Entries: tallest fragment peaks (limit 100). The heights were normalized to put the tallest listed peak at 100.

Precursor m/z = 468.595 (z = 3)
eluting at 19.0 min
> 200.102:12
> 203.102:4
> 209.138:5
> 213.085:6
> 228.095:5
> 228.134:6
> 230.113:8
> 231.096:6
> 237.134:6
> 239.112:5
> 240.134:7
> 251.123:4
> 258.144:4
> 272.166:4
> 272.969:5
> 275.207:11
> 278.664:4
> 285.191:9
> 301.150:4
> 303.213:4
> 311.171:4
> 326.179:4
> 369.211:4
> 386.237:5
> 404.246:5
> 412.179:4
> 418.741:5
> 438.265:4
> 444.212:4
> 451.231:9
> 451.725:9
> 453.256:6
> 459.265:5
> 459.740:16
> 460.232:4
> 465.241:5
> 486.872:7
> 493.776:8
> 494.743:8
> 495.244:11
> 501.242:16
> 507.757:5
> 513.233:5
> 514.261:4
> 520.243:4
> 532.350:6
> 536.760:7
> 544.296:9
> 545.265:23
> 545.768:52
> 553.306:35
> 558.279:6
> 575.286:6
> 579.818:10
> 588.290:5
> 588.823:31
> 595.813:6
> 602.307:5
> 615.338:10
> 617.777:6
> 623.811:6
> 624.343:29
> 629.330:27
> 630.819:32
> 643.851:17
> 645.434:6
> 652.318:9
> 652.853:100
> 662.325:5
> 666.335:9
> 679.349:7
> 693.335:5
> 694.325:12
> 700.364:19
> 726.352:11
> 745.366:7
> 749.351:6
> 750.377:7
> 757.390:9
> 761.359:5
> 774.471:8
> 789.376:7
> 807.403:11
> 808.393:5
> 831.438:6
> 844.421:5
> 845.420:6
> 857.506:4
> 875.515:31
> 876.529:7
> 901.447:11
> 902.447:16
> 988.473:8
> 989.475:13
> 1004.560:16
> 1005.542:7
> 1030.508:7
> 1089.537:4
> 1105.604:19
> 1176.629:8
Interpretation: VGAATETELKEKK
Confidence: confident
PTMs: none
Bond coverage: 12 of 12
Observed mass: 1402.763 Da
Ions assigned: {"275.207": "y2", "404.246": "y3", "532.350": "y4", "645.434": "y5", "774.471": "y6", "875.515": "y7", "438.265": "y7++", "1004.560": "y8", "1105.604": "y9", "553.306": "y9++", "1176.629": "y10", "588.823": "y10++", "624.343": "y11++", "652.853": "y12++", "228.134": "b3", "629.330": "b12++", "386.237": "y3-H2O", "857.506": "y7-H2O", "493.776": "y8-H2O++", "544.296": "y9-H2O++", "579.818": "y10-H2O++", "615.338": "y11-H2O++", "643.851": "y12-H2O++", "200.102": "int(GAA)", "301.150": "int(GAAT)"}

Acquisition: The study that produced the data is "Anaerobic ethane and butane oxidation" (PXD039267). Protein cleavage by trypsin. Peptides were fragmented with HCD and the spectra were recorded on Q Exactive.